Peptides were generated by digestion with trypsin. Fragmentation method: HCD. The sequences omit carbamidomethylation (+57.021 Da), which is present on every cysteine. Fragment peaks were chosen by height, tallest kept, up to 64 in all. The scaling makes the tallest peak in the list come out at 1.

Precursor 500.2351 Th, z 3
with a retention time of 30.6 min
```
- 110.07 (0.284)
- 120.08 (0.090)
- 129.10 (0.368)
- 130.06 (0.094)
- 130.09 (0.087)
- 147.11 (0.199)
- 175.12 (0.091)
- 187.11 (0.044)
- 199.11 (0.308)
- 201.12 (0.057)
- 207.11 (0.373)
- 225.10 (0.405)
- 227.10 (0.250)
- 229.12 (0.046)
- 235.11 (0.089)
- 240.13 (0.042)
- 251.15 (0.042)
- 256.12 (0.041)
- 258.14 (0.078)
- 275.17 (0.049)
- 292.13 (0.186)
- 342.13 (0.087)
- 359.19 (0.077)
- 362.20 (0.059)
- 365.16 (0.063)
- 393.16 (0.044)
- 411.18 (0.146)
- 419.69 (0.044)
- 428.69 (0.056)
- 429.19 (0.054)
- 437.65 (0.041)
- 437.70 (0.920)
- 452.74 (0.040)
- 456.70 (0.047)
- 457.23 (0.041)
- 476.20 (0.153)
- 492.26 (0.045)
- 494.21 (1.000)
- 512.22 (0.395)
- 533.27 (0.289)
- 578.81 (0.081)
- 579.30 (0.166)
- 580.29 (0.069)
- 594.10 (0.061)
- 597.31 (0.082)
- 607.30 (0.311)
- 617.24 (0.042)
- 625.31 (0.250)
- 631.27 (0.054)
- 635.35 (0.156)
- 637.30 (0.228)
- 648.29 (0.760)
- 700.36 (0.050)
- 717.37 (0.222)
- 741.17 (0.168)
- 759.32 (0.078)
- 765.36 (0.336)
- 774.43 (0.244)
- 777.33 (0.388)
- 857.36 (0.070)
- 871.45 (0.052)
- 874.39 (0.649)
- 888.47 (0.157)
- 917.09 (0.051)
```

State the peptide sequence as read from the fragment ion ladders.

The precursor at m/z 500.2351 with charge 3+ has a neutral mass of 1497.683 Da.

For the y series, read from the C-terminus and start from water plus a proton (19.018):
y1 147.11: +128.09 = K
y2 275.17: +128.06 = Q
y3 362.20: +87.03 = S
y5 533.27: +171.07 = possibly G + N
y6 648.29: +115.02 = D
y7 777.33: +129.04 = E
y8 874.39: +97.06 = P
From the final y ion to the whole peptide (MH+): 624.30 = a stretch that the mass alone does not identify

Reading from the N-terminal end, the b series starts at a proton (1.007):
b2 225.10: +224.09 = possibly H + S
b3 411.18: +186.08 = W
b4 512.22: +101.04 = T
b5 625.31: +113.09 = L/I

These singly charged ions give only part of the sequence: [gap 224.09]WTLPED[gap 171.07]SQK. L stands for leucine or isoleucine, which have the same mass.

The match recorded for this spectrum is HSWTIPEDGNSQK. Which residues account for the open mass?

224.09 = HS (calculated 224.091)
171.07 = GN (calculated 171.064)
Calculated mass 1497.685 Da; observed 1497.683 Da.

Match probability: 99%
Fragment matches: 110.07: immonium H, 129.10: y1-18, 130.09: y1-17, 147.11: y1, 199.11: int. PE-28, 225.10: b2, 227.10: int. PE, 258.14: y2-17, 275.17: y2, 342.13: int. PED, 362.20: y3, 393.16: b3-18, 411.18: b3, 428.69: y8-18^2, 429.19: y8-17^2, 437.70: y8^2, 494.21: b4-18, 512.22: b4, 533.27: y5, 597.31: a5, 607.30: b5-18, 625.31: b5, 631.27: y6-17, 648.29: y6, 759.32: y7-18, 777.33: y7, 857.36: y8-17, 874.39: y8